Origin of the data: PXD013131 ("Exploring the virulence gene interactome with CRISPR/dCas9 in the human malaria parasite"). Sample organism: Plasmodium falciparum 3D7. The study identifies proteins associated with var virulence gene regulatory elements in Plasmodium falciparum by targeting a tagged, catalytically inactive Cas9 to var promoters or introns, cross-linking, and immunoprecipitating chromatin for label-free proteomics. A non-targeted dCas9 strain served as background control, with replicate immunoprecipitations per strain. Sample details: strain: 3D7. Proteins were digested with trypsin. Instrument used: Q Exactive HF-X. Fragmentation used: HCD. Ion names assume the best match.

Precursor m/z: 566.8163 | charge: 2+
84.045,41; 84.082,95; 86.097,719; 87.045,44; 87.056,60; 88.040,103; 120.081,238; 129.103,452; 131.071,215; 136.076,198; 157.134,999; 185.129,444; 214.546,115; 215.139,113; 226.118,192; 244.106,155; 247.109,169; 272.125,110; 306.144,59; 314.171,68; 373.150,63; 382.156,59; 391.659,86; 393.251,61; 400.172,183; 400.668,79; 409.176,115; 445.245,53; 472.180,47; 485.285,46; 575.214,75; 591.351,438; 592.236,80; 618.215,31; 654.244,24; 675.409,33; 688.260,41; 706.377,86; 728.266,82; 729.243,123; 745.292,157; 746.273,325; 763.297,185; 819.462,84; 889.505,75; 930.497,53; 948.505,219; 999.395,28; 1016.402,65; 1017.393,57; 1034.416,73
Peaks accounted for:
mz,ion
84.045,imm E-H2O
84.082,imm K-NH3
86.097,imm L/I
88.040,imm D
120.081,imm F
129.103,y1-H2O
157.134,a2
185.129,b2
314.171,b3
393.251,y3
445.245,PTFV internal
591.351,y5
706.377,y6
819.462,y7
930.497,y8-H2O
948.505,y8
Peptide matches: {"AIELDPTFVK": "very high"}
Modified residues: none
Monoisotopic mass: 1131.6176 Da
Error: +0.4 ppm
Protein's organism: Plasmodium falciparum
Neutral mass: 1131.618 Da